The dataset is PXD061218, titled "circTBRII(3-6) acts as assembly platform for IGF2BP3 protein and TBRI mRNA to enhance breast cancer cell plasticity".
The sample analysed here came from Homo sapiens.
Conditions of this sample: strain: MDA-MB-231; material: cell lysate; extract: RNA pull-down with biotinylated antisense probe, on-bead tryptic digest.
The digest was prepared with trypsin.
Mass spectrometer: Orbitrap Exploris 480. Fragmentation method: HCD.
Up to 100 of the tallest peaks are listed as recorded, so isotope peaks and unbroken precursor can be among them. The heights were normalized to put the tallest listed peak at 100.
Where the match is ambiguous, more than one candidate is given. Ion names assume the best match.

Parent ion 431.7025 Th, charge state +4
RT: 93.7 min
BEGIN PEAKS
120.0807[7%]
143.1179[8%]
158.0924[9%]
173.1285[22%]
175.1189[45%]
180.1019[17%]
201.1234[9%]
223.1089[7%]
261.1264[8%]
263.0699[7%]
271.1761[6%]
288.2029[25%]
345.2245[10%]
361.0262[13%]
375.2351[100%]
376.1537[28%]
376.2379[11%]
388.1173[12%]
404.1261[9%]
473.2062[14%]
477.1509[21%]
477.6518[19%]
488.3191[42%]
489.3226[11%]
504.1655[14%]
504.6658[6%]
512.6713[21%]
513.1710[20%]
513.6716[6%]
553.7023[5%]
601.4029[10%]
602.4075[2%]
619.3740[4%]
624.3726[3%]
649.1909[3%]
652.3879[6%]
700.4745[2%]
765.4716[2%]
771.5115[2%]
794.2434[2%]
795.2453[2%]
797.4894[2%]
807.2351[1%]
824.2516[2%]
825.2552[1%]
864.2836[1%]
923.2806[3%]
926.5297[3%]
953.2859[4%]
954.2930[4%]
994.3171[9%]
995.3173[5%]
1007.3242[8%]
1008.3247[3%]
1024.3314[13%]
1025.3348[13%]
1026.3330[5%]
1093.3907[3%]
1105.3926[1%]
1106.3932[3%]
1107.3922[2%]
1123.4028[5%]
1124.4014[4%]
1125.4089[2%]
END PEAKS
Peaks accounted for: y1-NH3 158.0924; int LS-CO 173.1285; y1 175.1189; int LS 201.1234; b2 261.1264; int M[+15.9949]D 263.0699; y2-NH3 271.1761; y2 288.2029; y3 375.2351; b3 376.1537; y3 M+1 376.2379; b4 473.2062; y4 488.3191; y4 M+1 489.3226; y5 601.4029; y5 M+1 602.4075; y6 700.4745; y7 771.5115; b8 953.2859; b8 M+1 954.2930; b9 1024.3314; b9 M+1 1025.3348; b9 M+2 1026.3330; b10-H2O 1105.3926; b10 1123.4028; b10 M+1 1124.4014; b10 M+2 1125.4089
Peptide: LM[+15.9949]DPPSNEAVLLSIR and an iron(III) ion in place of three protons (+52.911 Da), position not fixed by the fragments [0.90]
From protein: ATP-dependent DNA/RNA helicase DHX36 (DHX36, Q9H2U1)
Location: 658-672
Species: Homo sapiens
Precursor neutral mass: 1722.781 Da